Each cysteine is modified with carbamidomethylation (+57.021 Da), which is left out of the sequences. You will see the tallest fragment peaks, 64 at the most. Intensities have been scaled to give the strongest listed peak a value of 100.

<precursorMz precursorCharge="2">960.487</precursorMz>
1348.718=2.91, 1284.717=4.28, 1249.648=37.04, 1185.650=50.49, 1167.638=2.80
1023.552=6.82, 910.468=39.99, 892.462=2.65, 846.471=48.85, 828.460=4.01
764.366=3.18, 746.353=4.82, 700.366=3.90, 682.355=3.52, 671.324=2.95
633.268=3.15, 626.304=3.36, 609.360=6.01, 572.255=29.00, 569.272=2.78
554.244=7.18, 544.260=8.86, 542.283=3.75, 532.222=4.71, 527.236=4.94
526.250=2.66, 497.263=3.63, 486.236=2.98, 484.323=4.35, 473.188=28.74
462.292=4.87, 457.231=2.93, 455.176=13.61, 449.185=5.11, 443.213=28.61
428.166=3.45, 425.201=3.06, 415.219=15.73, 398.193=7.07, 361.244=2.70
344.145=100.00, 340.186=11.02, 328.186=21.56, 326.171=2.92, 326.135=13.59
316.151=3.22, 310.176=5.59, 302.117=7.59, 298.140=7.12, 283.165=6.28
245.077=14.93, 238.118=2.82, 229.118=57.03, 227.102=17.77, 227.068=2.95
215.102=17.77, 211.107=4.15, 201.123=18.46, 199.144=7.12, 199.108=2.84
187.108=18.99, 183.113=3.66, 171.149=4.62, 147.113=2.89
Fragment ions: 147.113 y1 +K, 361.244 y3 +TL, 462.292 y4 +T, 609.360 y5 +F, 910.468 y8 +PGM(+15.99), 1023.552 y9 +I, 1249.648 y11 +PE, 1348.718 y12 +V, 229.118 b2 +VE, 344.145 b3 +D, 443.213 b4 +V, 572.255 b5 +E, 671.324 b6 +V, 846.471 y8-CH4SO, 892.462 y8-H2O, 1185.650 y11-CH4SO, 1284.717 y12-CH4SO, 211.107 b2-H2O, 326.135 b3-H2O, 425.201 b4-H2O, 554.244 b5-H2O, 201.123 a2, 316.151 a3, 415.219 a4, 544.260 a5, 187.108 int(DV-CO), 199.108 int(PE-CO), 215.102 int(DV), 227.068 int(ED-H2O), 227.102 int(PE), 245.077 int(ED), 302.117 int(PGM(+15.99)), 310.176 int(VEV-H2O), 326.171 int(EVP), 328.186 int(VEV), 340.186 int(PEI), 449.185 int(PGM(+15.99)F), 473.188 int(EDVE)
Candidates, best first:
  VEDVEVPEIPGM(+15.99)FTTLK (confident, 99%)
Elemental formula: C86H138N18O29S | Bond coverage: 11 of 16 | Order taken from the database: V1-E2, P7-E8, P10-M12, T15-L16

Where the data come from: Species in the dataset: Spodoptera frugiperda and Trichoplusia ni. Conditions of this sample: strain: Sf21; material: cells; extract: tryptic peptides, high pH reversed-phase prefractionated; method: MaxQuant Andromeda peak list, HCD FTMS. Protein cleavage by trypsin. Where isotope peaks gave a fragment's charge, it was converted to its singly charged m/z.